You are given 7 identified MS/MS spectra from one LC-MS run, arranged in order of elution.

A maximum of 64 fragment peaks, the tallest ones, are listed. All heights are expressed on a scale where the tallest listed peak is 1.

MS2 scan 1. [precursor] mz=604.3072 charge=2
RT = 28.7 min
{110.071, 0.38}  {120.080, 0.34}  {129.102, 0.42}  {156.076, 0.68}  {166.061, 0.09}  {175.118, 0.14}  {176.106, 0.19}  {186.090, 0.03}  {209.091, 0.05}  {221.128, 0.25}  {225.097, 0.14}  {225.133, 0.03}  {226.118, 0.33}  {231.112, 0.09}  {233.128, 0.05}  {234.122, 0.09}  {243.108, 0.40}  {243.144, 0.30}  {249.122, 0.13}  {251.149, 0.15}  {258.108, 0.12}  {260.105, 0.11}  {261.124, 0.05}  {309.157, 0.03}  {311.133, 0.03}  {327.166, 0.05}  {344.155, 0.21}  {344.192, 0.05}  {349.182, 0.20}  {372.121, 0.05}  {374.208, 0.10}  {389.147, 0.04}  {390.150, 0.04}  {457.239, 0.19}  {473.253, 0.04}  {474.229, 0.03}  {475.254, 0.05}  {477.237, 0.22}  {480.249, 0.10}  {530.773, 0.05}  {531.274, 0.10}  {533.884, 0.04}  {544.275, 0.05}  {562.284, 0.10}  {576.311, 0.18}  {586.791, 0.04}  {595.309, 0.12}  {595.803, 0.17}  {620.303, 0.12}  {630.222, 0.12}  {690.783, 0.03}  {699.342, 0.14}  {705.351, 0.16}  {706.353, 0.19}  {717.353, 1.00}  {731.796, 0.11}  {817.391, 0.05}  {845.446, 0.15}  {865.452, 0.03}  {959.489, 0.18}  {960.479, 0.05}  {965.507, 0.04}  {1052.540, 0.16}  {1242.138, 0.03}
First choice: FTNKPYLTSH
Match confidence: confident, 99%
Monoisotopic mass: 1206.6033 Da
Residues whose order the peaks leave open: none
Assignments:
imm. H	110.071
imm. F	120.080
y1+	156.076
a2+	221.128
y2-H2O+	225.097
b2-H2O+	231.112
internal PY-CO	233.128
y2+	243.108
internal NK	243.144
b2+	249.122
internal PY	261.124
y3+	344.155
internal TNK	344.192
internal PYL	374.208
y4+	457.239
b4-H2O+	473.253
b4-NH3+	474.229
internal PYLT	475.254
y8++	480.249
y9++	530.773
internal PYLTS	562.284
y5+	620.303
y6-H2O+	699.342
y6+	717.353
y7+	845.446
y8+	959.489
b8+	965.507
b9+	1052.540

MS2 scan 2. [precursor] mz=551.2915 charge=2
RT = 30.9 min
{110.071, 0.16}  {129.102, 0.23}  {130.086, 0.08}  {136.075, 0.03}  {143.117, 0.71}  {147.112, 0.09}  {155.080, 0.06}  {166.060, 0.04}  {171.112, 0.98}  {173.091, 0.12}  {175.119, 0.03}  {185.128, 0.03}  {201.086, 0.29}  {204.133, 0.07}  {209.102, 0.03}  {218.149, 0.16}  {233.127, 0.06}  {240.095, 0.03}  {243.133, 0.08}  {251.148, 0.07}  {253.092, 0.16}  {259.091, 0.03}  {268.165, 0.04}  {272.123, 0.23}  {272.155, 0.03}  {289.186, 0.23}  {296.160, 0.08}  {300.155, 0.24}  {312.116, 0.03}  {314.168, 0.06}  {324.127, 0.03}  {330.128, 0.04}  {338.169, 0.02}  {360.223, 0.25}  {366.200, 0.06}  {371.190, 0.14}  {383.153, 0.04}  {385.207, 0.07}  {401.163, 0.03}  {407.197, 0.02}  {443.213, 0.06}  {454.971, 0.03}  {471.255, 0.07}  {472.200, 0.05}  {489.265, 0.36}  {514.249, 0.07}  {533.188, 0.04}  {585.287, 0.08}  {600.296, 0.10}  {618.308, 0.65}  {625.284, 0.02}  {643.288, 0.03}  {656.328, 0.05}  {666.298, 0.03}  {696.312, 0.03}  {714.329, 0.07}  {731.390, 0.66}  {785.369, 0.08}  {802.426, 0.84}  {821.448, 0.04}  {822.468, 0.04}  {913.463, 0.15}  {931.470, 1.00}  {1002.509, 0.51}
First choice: VAEALEEAAAK
Match confidence: confident, 99%
Monoisotopic mass: 1100.5714 Da
Residues whose order the peaks leave open: none
Assignments:
y1-H2O+	129.102
y1-NH3+	130.086
a2+	143.117
y1+	147.112
b2+	171.112
internal AE-CO	173.091
internal AL	185.128
internal AE	201.086
y2+	218.149
internal LE	243.133
internal EE	259.091
internal AEA	272.123
y3+	289.186
internal EAL-H2O	296.160
b3+	300.155
internal EEA-H2O	312.116
internal EAL	314.168
internal EEA	330.128
y4+	360.223
y7++	366.200
b4+	371.190
internal AEAL	385.207
internal EEAA	401.163
internal EALE	443.213
y5-H2O+	471.255
y5+	489.265
y6-H2O+	600.296
y6+	618.308
y7+	731.390
y8+	802.426
y9-H2O+	913.463
y9+	931.470
y10+	1002.509

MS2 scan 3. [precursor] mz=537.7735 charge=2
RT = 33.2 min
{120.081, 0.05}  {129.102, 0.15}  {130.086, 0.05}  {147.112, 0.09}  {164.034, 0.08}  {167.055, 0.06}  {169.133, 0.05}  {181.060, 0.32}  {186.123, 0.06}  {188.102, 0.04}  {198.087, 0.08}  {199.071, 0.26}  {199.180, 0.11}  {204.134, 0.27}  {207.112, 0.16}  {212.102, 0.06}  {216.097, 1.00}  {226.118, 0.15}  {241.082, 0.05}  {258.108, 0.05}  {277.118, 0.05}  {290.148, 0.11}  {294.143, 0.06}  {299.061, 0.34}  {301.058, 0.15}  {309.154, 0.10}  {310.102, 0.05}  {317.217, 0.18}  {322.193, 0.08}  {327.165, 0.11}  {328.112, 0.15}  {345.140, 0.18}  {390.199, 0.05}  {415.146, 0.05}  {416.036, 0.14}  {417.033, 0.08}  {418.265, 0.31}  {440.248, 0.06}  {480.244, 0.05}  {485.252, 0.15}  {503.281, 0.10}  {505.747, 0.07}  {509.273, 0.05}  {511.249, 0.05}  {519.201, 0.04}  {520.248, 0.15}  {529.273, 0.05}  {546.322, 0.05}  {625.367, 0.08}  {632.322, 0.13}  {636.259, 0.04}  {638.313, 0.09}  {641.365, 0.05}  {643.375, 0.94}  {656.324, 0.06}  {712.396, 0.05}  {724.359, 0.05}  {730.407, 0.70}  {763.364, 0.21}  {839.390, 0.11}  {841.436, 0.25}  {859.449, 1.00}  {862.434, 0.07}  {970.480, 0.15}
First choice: SQESPQTLGK
Match confidence: confident, 99%
Monoisotopic mass: 1073.5353 Da
Residues whose order the peaks leave open: S1-Q2
Assignments:
y1-H2O+	129.102
y1-NH3+	130.086
y1+	147.112
y2-H2O+	186.123
a2+	188.102
b2-H2O+	198.087
b2-NH3+	199.071
y2+	204.134
b2+	216.097
internal PQ	226.118
internal QE	258.108
internal PQT-H2O	309.154
y3+	317.217
y6++	322.193
internal PQT	327.165
b3-NH3+	328.112
b3+	345.140
b4-NH3+	415.146
y4+	418.265
internal PQTL	440.248
y9-H2O++	485.252
y5+	546.322
y6-H2O+	625.367
y6+	643.375
y7-H2O+	712.396
y7+	730.407
y8-H2O+	841.436
y8+	859.449
y9-NH3+	970.480

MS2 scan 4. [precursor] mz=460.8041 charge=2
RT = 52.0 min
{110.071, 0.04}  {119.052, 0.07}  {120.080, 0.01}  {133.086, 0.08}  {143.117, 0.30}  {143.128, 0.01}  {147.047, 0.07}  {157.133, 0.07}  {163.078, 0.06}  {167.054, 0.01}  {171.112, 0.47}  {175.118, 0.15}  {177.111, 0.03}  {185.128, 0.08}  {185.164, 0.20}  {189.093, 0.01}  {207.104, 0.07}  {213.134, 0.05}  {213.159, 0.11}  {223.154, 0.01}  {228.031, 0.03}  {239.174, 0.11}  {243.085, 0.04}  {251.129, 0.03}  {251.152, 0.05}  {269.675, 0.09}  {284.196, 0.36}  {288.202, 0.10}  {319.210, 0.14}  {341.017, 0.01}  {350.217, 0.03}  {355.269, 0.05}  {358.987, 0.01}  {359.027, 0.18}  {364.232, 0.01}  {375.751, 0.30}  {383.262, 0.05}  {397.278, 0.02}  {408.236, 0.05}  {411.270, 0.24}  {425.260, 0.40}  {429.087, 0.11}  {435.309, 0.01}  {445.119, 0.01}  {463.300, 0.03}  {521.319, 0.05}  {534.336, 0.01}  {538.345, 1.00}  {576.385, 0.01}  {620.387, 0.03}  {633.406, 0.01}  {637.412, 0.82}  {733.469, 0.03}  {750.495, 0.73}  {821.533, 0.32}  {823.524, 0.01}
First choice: VALVLHLR
Match confidence: confident, 99%
Monoisotopic mass: 919.5967 Da
Residues whose order the peaks leave open: none
Assignments:
imm. H	110.071
a2+	143.117
internal AL-CO	157.133
b2+	171.112
y1+	175.118
internal AL	185.128
internal LV-CO	185.164
internal LV	213.159
y4++	269.675
b3+	284.196
y2+	288.202
y5++	319.210
internal VLH	350.217
a4+	355.269
internal LHL	364.232
y6++	375.751
b4+	383.262
internal ALVL	397.278
y3-NH3+	408.236
y7++	411.270
y3+	425.260
internal LVLH	463.300
y4-NH3+	521.319
y4+	538.345
y5-NH3+	620.387
b6+	633.406
y5+	637.412
y6-NH3+	733.469
y6+	750.495
y7+	821.533

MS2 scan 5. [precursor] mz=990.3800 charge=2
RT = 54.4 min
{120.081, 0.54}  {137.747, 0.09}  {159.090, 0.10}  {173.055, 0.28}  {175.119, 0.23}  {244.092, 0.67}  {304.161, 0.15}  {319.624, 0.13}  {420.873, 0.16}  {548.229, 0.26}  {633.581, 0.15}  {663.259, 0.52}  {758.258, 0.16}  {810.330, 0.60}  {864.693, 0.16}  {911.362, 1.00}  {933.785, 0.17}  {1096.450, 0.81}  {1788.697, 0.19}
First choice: AFC[Carbamidomethyl]C[Carbamidomethyl]AIC[Carbamidomethyl]GQTFDDEER selected as M+1
Match confidence: probable, 85%
Monoisotopic mass: 1977.7655 Da
Residues whose order the peaks leave open: A1-C7, G8-Q9, D13-E14
Assignments:
imm. F	120.081
y1+	175.119
y2+	304.161
y4+	548.229
y5+	663.259
y6+	810.330
y7+	911.362
y9+	1096.450

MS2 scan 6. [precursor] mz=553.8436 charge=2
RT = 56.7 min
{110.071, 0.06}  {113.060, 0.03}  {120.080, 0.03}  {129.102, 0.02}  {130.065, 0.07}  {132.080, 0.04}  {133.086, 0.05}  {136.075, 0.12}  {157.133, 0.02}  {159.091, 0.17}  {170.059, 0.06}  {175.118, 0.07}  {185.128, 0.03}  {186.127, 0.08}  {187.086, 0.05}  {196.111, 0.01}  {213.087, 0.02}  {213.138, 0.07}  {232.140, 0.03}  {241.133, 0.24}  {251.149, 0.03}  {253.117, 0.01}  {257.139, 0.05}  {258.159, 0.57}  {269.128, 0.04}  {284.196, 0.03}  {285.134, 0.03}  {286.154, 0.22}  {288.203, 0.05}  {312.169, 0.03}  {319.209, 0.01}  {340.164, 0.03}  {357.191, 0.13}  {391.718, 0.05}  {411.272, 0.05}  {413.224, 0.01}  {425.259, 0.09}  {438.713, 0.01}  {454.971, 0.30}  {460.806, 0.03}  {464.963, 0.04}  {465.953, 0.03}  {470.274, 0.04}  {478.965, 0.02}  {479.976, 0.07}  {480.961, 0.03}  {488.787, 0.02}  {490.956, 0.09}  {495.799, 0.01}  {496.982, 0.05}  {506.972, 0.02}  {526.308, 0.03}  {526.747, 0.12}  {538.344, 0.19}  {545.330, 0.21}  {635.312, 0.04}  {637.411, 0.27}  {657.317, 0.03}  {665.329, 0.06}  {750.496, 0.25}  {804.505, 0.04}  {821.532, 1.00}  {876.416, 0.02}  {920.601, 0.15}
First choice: WVALVLHLR
Match confidence: confident, 99%
Monoisotopic mass: 1105.6760 Da
Residues whose order the peaks leave open: none
Assignments:
imm. H	110.071
internal AL-CO	157.133
imm. W	159.091
y1+	175.118
internal AL	185.128
internal LH	251.149
a2+	258.159
internal VAL	284.196
b2+	286.154
y2+	288.203
y5++	319.209
b3+	357.191
y7++	411.272
y3+	425.259
y8++	460.806
b4+	470.274
y4+	538.344
p-NH3++	545.330
y5+	637.411
y6+	750.496
y7-NH3+	804.505
y7+	821.532
y8+	920.601

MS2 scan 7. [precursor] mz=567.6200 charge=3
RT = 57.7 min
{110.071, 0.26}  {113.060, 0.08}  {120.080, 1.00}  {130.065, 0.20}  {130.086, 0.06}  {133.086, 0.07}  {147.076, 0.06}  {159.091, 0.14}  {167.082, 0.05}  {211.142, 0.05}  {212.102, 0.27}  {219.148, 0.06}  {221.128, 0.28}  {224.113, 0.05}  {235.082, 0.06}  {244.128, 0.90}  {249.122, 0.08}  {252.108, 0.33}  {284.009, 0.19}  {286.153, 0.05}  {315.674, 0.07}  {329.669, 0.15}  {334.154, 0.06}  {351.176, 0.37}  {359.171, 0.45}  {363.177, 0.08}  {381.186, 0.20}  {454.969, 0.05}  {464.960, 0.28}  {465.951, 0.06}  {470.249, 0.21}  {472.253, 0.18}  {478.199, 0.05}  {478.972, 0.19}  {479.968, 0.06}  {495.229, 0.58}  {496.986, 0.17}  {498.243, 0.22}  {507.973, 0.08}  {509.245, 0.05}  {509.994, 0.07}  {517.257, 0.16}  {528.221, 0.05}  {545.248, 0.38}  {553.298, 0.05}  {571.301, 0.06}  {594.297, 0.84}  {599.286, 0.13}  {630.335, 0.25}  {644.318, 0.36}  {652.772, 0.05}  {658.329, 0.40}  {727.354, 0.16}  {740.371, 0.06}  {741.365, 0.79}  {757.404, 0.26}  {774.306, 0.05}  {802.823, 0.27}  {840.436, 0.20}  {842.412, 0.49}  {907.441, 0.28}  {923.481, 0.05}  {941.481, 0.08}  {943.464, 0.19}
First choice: IPNFWVTTFVNHPQ selected as M+1
Match confidence: probable, 90%
Monoisotopic mass: 1698.8518 Da
Residues whose order the peaks leave open: I1-P2, N3-F4
Assignments:
imm. H	110.071
imm. F	120.080
y1+	147.076
imm. W	159.091
b2+	211.142
internal PN	212.102
internal TF-CO	221.128
internal NH-CO	224.113
y2+	244.128
internal TF	249.122
internal NH	252.108
internal WV	286.153
internal FW	334.154
internal VNH	351.176
internal PNF	359.171
y3-H2O+	363.177
y3+	381.186
b4+	472.253
y4-NH3+	478.199
y4+	495.229
internal FVNH	498.243
internal PNFW	545.248
y5+	594.297
a5+	630.335
internal PNFWV	644.318
b5+	658.329
b6-NH3+	740.371
y6+	741.365
b6+	757.404
b7-H2O+	840.436
y7+	842.412
b8-H2O+	941.481
y8+	943.464

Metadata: Sample species: Homo sapiens. Frag. method: HCD.